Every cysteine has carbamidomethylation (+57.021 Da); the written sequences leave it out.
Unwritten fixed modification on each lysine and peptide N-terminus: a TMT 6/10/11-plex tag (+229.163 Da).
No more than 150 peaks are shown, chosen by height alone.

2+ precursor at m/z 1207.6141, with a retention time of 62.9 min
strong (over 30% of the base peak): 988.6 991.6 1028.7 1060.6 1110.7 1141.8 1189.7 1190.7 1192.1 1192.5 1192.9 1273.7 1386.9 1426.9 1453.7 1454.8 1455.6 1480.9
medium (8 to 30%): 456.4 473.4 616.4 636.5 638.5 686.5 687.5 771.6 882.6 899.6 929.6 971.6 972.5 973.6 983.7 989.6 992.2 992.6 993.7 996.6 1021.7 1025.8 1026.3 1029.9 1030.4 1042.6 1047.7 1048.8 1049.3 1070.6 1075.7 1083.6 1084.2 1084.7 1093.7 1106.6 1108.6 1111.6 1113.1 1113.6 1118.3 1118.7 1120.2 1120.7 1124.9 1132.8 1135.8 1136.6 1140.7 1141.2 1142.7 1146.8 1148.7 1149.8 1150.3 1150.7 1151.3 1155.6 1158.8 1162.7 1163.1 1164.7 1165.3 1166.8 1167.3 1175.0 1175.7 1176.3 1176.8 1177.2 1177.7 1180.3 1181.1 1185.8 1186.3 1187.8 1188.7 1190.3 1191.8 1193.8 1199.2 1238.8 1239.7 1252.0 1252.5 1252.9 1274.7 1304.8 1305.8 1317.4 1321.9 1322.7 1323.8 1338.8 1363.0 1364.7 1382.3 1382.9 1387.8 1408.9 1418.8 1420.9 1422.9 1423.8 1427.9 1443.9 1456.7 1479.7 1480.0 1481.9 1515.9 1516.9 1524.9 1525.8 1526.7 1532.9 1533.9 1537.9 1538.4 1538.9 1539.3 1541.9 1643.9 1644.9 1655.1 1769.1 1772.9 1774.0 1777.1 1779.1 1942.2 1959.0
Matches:
1) LLWEQELYNNFVYNSPR	0.99
Molecular formula: C110[13C]4H165N26[15N]O31; Precursor mass error: -5.5 ppm; Matched intensity: 22%; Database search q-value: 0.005; Protein match: Actin nucleation-promoting factor WASL (Wasl, Q91YD9); Species: Mus musculus; Neutral mass: 2413.214 Da; Stretches of unproven order: L1-L2, F11-V12, N14-R17
What each peak is: b2 (456.4) | y4 (473.4) | y5 (636.5) | b4 (771.6) | y7 or b5-NH3 (882.6) | b5 (899.6) | y8 (996.6) | b6 (1028.7) | b6 M+1 (1029.9) | y9 (1110.7) | y9 M+1 (1111.6) | b7 (1141.8) | b7 M+1 (1142.7) | y10 (1273.7) | y10 M+1 (1274.7) | b8 (1304.8) | b8 M+1 (1305.8) | y11 (1386.9) | y11 M+1 (1387.8) | b9 (1418.8) | y12 (1515.9) | y12 M+1 (1516.9) | b10 (1532.9) | b10 M+1 (1533.9) | y13 (1643.9) | y13 M+1 (1644.9) | y14 (1772.9) | y14 M+1 (1774.0) | b12 (1779.1) | b13 (1942.2) | y15 (1959.0)

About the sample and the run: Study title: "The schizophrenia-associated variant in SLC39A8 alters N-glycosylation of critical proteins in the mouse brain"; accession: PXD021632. The sample was sourced from Mus musculus. Sample conditions: material: cerebral cortex; time: adult; extract: N-glycopeptides (HILIC and multi-lectin enrichment, PNGase F deglycosylated); fraction: 13. Peptides were produced with trypsin as the protease. Instrument: Orbitrap Fusion Lumos, CID. Low-resolution MS/MS; allow 0.5 m/z on fragment masses.